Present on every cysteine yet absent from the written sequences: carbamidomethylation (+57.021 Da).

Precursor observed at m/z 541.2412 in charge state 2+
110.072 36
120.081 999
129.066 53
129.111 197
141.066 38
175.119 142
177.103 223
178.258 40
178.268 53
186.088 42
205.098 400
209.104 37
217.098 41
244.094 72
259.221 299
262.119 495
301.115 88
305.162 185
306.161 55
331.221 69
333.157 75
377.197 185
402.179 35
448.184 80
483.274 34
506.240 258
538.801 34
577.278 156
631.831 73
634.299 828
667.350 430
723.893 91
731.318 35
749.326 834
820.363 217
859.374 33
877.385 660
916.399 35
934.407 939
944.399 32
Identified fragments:
- y1 +R, 175.119
- y2 +M, 306.161
- y3 +A, 377.197
- y4 +E, 506.240
- y5 +A, 577.278
- y6 +G, 634.299
- y7 +D, 749.326
- y8 +A, 820.363
- y9 +G, 877.385
- y10 +G, 934.407
- b2 +FG, 205.098
- b3 +G, 262.119
- b4 +A, 333.157
- b5 +D, 448.184
- y7-H2O, 731.318
- y9-H2O, 859.374
- y10-H2O, 916.399
- a2, 177.103
- a4, 305.162
- internal-GA, 129.066
- internal-GGA, 186.088
- internal-GAD, 244.094
- internal-GGAD, 301.115
- Imm-F, 120.081
Best candidate: FGGADGAEAMR
Match confidence: secure, 99%
Close rivals: none
Modified residues: none
Calculated mass: 1080.4658 Da
Precursor error: +1.9 ppm
Matched intensity: 82%
Bonds covered: 10 of 10
From protein: Serine--tRNA ligase protein (RHE_CH04045, Q2K2Z7)
Location: 46-56
Taxon: Rhizobium etli
Measured neutral mass: 1080.468 Da
Residues the ladder does not order: none

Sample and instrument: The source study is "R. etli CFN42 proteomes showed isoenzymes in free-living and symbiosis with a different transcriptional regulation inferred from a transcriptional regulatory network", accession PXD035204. The sample was sourced from Rhizobium etli CFN 42. Sample conditions: strain: CFN42; material: free-living cells; setting: free-living culture; time: 6 h growth; medium: minimal medium with ammonium chloride and succinate. Digestion protease: trypsin. The mass spectrometer used was LTQ, with HCD as the fragmentation method.